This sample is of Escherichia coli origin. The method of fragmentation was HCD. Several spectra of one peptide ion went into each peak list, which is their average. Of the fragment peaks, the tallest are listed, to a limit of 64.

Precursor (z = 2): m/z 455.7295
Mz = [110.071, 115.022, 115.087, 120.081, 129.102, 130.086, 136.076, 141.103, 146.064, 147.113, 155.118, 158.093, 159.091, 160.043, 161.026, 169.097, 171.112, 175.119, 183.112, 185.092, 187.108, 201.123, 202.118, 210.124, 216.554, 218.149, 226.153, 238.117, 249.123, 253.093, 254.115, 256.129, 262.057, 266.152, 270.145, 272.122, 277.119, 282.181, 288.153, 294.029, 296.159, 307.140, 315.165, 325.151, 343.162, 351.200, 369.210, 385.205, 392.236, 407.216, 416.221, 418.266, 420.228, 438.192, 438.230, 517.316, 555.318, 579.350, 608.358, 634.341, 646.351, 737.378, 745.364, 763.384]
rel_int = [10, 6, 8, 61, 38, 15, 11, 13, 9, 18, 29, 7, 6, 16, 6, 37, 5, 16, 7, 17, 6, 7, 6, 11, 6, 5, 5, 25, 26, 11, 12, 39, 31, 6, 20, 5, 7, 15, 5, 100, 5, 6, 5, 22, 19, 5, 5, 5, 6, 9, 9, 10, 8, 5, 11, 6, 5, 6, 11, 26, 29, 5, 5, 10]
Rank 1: FETDTGIK - confident
Modifications: none | Molecular formula: C40H63N9O15 | Explained intensity: 24% | Cleavages seen: 4 of 7 | Order not shown by the fragments: T3-D4, T5-I7
Annotation: {"y1 +K": 147.113, "y4 +TGI": 418.266, "y6 +TD": 634.341, "y7 +E": 763.384, "b2 +FE": 277.119, "y1-H2O": 129.102, "y1-NH3": 130.086, "y4-NH3++": 201.123, "a2": 249.123, "imm F": 120.081}